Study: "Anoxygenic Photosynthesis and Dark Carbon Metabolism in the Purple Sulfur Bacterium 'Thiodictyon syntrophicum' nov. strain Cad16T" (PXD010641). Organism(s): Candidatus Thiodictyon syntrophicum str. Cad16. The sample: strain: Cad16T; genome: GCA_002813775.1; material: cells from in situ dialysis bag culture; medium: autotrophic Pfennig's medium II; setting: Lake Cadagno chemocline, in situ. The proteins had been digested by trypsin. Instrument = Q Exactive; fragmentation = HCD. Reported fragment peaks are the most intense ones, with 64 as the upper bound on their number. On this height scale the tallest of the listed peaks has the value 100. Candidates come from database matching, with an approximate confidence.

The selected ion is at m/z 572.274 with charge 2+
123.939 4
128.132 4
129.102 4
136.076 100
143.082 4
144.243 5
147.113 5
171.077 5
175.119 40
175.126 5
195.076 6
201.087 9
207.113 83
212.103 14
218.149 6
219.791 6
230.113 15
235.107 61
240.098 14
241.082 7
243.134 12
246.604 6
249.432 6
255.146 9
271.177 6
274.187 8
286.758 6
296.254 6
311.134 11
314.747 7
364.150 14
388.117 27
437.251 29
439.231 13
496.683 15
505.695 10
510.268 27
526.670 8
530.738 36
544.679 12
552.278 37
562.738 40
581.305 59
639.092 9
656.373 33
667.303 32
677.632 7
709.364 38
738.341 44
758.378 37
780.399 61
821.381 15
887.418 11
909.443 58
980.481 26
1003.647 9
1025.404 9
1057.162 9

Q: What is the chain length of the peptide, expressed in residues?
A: 10 residues long.

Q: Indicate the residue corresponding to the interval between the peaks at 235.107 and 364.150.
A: Between the peaks lies a gap of 129.043, matching glutamate (E), for which the residue mass is 129.043.

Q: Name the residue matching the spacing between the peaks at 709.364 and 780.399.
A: The gap amounts to 71.035; the matching residue is alanine (A) at residue mass 71.037.

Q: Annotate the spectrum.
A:
136.076	imm(Y)
207.113	a(2)
780.399	y(7)
235.107	b(2)
581.305	y(5)
909.443	y(8)
175.119	y(1)
709.364	y(6)
510.268	y(4)
980.481	y(9)
364.150	b(3)
439.231	y(3)
201.087	internal-AE
143.082	internal-AA

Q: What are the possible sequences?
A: YAEAQAAYTR
Confidence: 99%
Further peaks fit a co-eluting peptide: QEM(+15.99)ADDYVR, charge 2, m/z 571.74; its peaks: y(2) 274.187, y(3) 437.251, y(4) 552.278, y(5) 667.303, y(6) 738.341